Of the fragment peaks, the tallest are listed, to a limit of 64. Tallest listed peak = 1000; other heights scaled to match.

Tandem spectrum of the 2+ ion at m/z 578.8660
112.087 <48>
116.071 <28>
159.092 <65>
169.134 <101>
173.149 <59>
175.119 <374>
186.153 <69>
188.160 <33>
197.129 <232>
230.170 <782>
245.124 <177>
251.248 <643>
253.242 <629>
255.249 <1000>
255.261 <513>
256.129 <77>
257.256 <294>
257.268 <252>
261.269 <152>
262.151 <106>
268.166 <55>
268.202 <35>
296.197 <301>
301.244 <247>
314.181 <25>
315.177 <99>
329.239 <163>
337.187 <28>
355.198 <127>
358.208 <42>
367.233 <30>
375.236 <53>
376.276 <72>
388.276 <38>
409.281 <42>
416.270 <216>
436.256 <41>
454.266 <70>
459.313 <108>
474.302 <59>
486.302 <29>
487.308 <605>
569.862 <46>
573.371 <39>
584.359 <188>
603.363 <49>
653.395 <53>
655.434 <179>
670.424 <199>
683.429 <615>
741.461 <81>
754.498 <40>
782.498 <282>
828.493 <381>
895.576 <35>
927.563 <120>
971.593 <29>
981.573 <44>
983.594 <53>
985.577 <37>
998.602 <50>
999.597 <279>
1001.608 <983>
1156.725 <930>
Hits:
1. [+229.1629]-VSAPVVISR, probability 0.99
Modifications: a TMT 6/10/11-plex tag on the N-terminus | Calculated mass: 1155.7178 Da | Error: -0.3 ppm | Explained intensity: 52% | Bonds covered: 8 of 8 | Species: Cyprinodon variegatus | Measured neutral mass: 1155.717 Da | Residues whose order the peaks leave open: none
Identified fragments: 112.087 immonium R-NH3; 175.119 y1; 230.170 intact tag; 245.124 y2-NH3; 256.129 int(SAP); 262.151 y2; 268.166 int(APV); 296.197 int(PVV); 301.244 a1; 329.239 b1; 355.198 int(SAPV); 358.208 y3-NH3; 367.233 int(APVV); 375.236 y3; 388.276 a2; 409.281 int(PVVI); 416.270 b2; 459.313 a3; 474.302 y4; 487.308 b3; 569.862 precursor-H2O++; 573.371 y5; 584.359 b4; 653.395 y6-NH3; 655.434 a5; 670.424 y6; 683.429 b5; 741.461 y7; 754.498 a6; 782.498 b6; 828.493 y8; 895.576 b7; 1156.725 precursor

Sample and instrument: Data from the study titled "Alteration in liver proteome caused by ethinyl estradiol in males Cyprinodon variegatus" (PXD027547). Sample source (organism): Cyprinodon variegatus. Conditions of this sample: run type: fraction series; material: liver; sex: male; TMT mix: 5 ethinyl estradiol 100 ng/L pools and 5 solvent control (DMSO) pools; time: 7 days exposure. Proteolysis: trypsin. Instrument: LTQ Orbitrap Elite.